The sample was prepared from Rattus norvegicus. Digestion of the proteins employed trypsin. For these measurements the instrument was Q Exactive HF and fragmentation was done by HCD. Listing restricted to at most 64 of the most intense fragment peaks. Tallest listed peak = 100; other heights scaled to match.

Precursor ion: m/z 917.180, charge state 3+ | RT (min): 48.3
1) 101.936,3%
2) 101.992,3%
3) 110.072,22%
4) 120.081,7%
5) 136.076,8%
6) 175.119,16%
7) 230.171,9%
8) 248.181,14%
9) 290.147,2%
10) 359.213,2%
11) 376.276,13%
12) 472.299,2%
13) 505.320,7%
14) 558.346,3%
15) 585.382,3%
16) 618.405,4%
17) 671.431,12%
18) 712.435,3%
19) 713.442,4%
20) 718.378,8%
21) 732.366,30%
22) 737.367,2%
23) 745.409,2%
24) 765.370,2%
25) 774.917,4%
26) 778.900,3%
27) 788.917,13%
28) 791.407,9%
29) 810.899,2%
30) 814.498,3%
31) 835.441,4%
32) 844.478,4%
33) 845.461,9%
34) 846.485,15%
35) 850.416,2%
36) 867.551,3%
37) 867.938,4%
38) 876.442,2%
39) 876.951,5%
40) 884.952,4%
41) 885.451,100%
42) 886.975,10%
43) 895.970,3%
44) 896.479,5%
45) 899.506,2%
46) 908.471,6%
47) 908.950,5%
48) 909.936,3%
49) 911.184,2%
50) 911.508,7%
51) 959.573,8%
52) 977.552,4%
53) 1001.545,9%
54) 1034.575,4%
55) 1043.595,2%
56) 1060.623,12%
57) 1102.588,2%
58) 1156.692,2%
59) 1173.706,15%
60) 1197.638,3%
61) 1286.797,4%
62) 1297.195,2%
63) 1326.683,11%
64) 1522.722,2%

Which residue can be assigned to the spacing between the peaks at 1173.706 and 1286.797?
gap=113.091; residue=leucine or isoleucine (L/I); residue mass=113.084

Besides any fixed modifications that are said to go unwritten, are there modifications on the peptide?
Yes, it is modified: a TMT 6/10/11-plex tag on the N-terminus and a TMT 6/10/11-plex tag on K19.

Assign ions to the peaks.
110.072,imm H
136.076,imm Y
230.171,whole tag
359.213,b1
376.276,y1
472.299,b2
505.320,y2
585.382,b3
618.405,y3
712.435,y10²⁺
713.442,b4
732.366,b10²⁺
788.917,b11²⁺
814.498,b5
845.461,b12²⁺
846.485,y5
895.970,b13²⁺
896.479,b13²⁺ isotope
911.184,precursor-H2O³⁺
911.508,precursor-NH3³⁺
959.573,y6
977.552,b6
1034.575,b7
1043.595,y7-NH3
1060.623,y7
1156.692,y8-NH3
1173.706,y8
1197.638,b8
1286.797,y9
1326.683,b9

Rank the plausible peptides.
(tmt)-EILQTYGYEHILTLNNLEK(tmt)
Confidence in the match: 99%

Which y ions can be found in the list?
y1, y2, y3, y5, y6, y7, y8, y9 and y10.